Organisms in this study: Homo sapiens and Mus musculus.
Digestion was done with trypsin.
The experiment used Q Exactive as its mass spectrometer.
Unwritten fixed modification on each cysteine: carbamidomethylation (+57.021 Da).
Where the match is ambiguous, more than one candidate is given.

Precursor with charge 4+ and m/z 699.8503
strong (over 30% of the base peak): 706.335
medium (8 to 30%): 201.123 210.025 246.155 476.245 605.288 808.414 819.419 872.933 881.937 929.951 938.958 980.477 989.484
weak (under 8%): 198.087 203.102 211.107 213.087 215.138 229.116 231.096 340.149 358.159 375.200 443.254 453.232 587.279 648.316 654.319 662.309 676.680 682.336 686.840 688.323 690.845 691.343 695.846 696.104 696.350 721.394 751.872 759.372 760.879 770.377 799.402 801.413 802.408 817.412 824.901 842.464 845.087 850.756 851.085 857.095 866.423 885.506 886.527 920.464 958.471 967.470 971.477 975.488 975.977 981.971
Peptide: EVELQAQHNLRDSLENTLTETEAR
Posterior probability: 0.99
Modifications: none | Monoisotopic mass: 2795.3686 Da | Bond coverage: 13 of 23 | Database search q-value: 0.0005 | Precursor neutral mass: 2795.372 Da | Cleavage: one end was not made by the enzyme | Order taken from the database: E1-V2, L4-D12, A23-R24
Peak annotations: 201.123: a2, 203.102: internal TE-CO, 211.107: b2-H2O, 213.087: internal TE-H2O, 215.138: internal TL, 229.116: b2, 231.096: internal TE, 246.155: y2, 340.149: b3-H2O, 358.159: b3, 375.200: y3, 453.232: b4-H2O, 476.245: y4, 587.279: y5-H2O, 605.288: y5, 682.336: y12 2+, 688.323: y6-H2O, 706.335: y6, 751.872: b13-H2O 2+, 760.879: b13 2+, 801.413: y7-H2O, 808.414: b14-H2O 2+, 817.412: b14 2+, 819.419: y7, 851.085: b22 3+, 872.933: b15-H2O 2+, 881.937: b15 2+, 920.464: y8, 929.951: b16-H2O 2+, 938.958: b16 2+, 980.477: b17-H2O 2+, 989.484: b17 2+